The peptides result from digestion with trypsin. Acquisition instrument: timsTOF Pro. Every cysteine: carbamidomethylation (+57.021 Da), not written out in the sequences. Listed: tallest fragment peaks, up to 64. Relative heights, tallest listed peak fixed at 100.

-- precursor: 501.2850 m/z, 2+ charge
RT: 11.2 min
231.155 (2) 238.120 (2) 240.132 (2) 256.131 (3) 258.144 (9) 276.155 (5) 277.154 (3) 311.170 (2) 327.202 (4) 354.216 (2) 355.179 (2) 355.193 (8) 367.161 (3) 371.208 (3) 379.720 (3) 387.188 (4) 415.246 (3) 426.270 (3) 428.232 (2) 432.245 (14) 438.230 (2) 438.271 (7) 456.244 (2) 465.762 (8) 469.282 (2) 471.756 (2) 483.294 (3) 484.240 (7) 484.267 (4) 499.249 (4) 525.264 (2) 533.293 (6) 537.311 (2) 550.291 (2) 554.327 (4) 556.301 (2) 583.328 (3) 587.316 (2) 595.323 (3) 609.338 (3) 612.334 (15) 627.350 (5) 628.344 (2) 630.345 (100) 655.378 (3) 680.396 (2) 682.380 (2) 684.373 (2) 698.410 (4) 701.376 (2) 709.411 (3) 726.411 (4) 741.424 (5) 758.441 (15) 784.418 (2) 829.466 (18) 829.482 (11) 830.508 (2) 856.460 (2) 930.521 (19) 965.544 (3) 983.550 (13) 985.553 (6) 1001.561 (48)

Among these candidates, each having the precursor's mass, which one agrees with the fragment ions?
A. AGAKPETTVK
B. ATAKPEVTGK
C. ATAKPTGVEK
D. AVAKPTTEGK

C; ATAKPTGVEK. Looking at matched b and y ions, we get 3 for A, 10 for B, 14 for C and 3 for D.

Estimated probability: 99%
Peak assignments:
  630.345 y6
  1001.561 precursor
  930.521 y9
  612.334 y6-H2O
  758.441 y7
  432.245 y4
  829.482 y8
  258.144 y2-H2O
  355.193 b4-NH3
  465.762 y9++
  484.240 int(PTGVE)
  533.293 y5
  741.424 y7-NH3
  627.350 b7
  276.155 y2
  327.202 int(KPT)
  726.411 b8
  387.188 int(TGVE)
  609.338 b7-H2O
  415.246 y8++
  277.154 b6-NH3++
  379.720 y7++
  256.131 int(PTG)
  371.208 y7-NH3++
  238.120 int(PTG-H2O)
  469.282 b5
  354.216 b4-H2O
  428.232 b9++